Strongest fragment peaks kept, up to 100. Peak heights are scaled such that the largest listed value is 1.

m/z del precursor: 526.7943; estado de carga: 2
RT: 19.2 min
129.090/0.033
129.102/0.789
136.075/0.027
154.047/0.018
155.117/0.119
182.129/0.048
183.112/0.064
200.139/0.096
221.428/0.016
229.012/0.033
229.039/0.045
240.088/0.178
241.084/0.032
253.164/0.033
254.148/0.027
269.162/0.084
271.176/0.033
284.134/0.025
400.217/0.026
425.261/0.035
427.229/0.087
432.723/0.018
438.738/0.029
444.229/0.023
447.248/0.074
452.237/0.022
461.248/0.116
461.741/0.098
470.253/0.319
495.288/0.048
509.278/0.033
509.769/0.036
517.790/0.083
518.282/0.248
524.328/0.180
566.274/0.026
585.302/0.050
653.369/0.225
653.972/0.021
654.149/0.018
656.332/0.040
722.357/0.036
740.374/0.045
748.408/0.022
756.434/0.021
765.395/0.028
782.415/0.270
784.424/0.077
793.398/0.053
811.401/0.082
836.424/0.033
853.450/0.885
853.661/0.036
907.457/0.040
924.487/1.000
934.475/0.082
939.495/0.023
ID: KAAEEVRHL
Probability: 99%
Modified residues: none
Calculated mass: 1051.5774 Da
Mass error: -3.2 ppm
Share of listed intensity explained: 60%
Bonds covered: 8 of 8
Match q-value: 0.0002
From protein: Acyl-CoA-binding protein (DBI, P07108)
Location: 8-16
Observed mass: 1051.574 Da
Annotation:
* 182.129 = b2-H2O
* 183.112 = b2-NH3
* 200.139 = b2
* 253.164 = b3-H2O
* 254.148 = b3-NH3
* 269.162 = y2
* 271.176 = b3
* 400.217 = b4
* 425.261 = y3
* 427.229 = y7 2+
* 452.237 = b8-H2O 2+
* 461.248 = b8 2+
* 517.790 = p-H2O 2+
* 518.282 = p-NH3 2+
* 524.328 = y4
* 653.369 = y5
* 756.434 = a7
* 765.395 = y6-NH3
* 782.415 = y6
* 784.424 = b7
* 836.424 = y7-NH3
* 853.450 = y7
* 907.457 = y8-NH3
* 924.487 = y8

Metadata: The sample was obtained from Homo sapiens. Protein cleavage by Lys-N. Instrument used: Orbitrap Eclipse. Fragmentation used: HCD.